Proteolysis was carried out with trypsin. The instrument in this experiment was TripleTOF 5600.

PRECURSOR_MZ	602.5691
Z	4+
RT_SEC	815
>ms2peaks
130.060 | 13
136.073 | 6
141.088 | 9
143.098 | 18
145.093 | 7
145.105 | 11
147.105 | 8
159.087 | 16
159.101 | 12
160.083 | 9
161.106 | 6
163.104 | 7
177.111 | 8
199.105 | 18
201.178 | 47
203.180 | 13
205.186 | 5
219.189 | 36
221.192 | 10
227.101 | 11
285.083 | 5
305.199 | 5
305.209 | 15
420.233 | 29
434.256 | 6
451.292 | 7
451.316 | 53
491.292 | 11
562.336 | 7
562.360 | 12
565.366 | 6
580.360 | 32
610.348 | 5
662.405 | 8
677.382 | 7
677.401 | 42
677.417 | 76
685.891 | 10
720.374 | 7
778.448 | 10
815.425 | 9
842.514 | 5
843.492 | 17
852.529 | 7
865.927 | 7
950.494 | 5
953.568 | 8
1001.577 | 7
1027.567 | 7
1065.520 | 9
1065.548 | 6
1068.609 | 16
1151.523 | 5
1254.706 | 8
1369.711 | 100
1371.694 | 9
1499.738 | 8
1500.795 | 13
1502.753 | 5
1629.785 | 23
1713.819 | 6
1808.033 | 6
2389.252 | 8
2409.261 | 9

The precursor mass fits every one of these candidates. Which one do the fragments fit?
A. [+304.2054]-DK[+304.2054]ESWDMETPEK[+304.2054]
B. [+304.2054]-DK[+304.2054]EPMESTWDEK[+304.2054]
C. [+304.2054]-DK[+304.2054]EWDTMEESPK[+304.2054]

Selected: A, [+304.2054]-DK[+304.2054]ESWDMETPEK[+304.2054]. Compare the matched b and y ions: 12 for A, 5 for B and 4 for C.

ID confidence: almost certain
Peak annotations:
int(TP) 199.105
int(PE) 227.101
intact tag 305.209
b1 420.233
y1 451.316
b3²⁺ 491.292
y2-H2O 562.360
y2 580.360
y3 677.417
y4 778.448
b2 852.529
b9²⁺ 865.927
b4 1068.609
b5 1254.706
b6 1369.711
b8 1629.785
b9-NH3 1713.819